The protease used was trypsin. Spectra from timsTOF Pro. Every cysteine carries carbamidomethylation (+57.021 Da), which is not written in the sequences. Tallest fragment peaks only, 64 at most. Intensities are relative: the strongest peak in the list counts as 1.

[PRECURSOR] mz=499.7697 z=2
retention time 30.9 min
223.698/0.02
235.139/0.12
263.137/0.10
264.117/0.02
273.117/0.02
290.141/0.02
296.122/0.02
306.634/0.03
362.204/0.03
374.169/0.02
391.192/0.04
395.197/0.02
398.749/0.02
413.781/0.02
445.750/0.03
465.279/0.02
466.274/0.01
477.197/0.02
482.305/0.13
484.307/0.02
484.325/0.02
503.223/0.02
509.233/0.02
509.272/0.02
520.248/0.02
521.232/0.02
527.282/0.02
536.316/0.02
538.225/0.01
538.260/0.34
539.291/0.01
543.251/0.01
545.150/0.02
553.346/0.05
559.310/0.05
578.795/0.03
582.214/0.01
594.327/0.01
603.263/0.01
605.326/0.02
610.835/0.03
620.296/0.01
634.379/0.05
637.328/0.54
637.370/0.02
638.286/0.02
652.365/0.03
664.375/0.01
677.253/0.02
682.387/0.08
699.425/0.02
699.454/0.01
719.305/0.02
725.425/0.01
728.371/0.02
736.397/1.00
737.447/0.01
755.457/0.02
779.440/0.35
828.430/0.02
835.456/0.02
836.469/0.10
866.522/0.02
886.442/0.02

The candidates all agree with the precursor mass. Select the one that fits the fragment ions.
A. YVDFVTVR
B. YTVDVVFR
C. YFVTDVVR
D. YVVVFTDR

D; YVVVFTDR.

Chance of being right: 99%
Assigned peaks: [(736.397, "y_6"), (637.328, "y_5"), (538.260, "y_4"), (235.139, "a_2"), (263.137, "b_2"), (391.192, "y_3"), (362.204, "b_3"), (520.248, "y_4-H2O"), (273.117, "y_2-NH3"), (374.169, "y_3-NH3"), (521.232, "y_4-NH3"), (835.456, "y_7"), (290.141, "y_2"), (620.296, "y_5-NH3")]